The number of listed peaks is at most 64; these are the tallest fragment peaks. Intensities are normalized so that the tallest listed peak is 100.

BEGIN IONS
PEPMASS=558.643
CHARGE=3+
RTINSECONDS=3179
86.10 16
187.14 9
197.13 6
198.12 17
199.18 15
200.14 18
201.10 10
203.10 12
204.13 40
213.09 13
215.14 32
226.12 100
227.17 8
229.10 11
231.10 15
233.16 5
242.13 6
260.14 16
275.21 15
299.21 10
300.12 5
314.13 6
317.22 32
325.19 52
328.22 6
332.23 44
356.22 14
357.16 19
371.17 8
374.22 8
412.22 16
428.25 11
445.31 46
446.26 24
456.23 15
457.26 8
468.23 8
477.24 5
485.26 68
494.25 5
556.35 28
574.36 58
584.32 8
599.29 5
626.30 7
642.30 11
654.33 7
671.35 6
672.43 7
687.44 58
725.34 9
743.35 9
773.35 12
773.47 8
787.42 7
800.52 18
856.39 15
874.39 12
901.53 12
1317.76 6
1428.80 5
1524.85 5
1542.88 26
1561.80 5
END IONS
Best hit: MPQVSTETLLEIGKK
Confidence in the match: 0.99
Other contenders: none close
Calculated mass: 1672.9070 Da
Matched intensity: 49%
Bond coverage: 11 of 14
Source protein: Albumin (LOC106041911, A0A8B9EC57)
Position in protein: 443-457
Organism: Anser cygnoides
Observed mass: 1672.907 Da
Labelled peaks: 275.21 is y2 | 332.23 is y3 | 445.31 is y4 | 574.36 is y5 | 687.44 is y6 | 800.52 is y7 | 1317.76 is y12 | 1542.88 is y14 | 229.10 is b2 | 357.16 is b3 | 456.23 is b4 | 773.35 is b7 | 874.39 is b8 | 556.35 is y5-H2O | 1428.80 is y13-NH3 | 1524.85 is y14-H2O | 626.30 is b6-H2O | 856.39 is b8-H2O | 201.10 is a2 | 299.21 is int IGK | 325.19 is int PQV | 328.22 is int TLL | 356.22 is int LLE | 412.22 is int PQVS | 457.26 is int ETLL | 642.30 is int PQVSTE | 86.10 is imm. L/I

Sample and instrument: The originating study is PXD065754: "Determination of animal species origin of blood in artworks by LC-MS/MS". Recorded for this sample: extract: tryptic peptide digest. The enzyme used for digestion was trypsin. Instrument used: timsTOF HT.